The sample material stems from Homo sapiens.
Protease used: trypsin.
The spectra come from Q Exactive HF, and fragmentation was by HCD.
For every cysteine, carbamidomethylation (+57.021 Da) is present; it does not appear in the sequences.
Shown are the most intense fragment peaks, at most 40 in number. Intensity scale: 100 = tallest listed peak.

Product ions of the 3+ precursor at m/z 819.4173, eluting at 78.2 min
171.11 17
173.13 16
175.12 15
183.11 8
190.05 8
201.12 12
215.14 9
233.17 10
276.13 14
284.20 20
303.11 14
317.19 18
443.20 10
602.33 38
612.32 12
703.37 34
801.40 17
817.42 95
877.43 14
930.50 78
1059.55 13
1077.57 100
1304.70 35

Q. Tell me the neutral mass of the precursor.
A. Neutral mass = 3 × (m/z − 1.00728) = 2455.230 Da.

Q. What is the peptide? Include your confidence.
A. AVLACAAGYFQNLFLNTGLDAAR (99%)

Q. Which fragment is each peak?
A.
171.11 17 b2
173.13 16 none
175.12 15 y1
183.11 8 none
190.05 8 none
201.12 12 none
215.14 9 none
233.17 10 none
276.13 14 int FQ
284.20 20 b3
303.11 14 int ACA
317.19 18 y3
443.20 10 none
602.33 38 y6
612.32 12 none
703.37 34 y7
801.40 17 none
817.42 95 y8
877.43 14 b9
930.50 78 y9
1059.55 13 y10-18
1077.57 100 y10
1304.70 35 y12

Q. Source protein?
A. Zinc finger and BTB domain-containing protein 39 (ZBTB39, O15060), residues 46 to 68.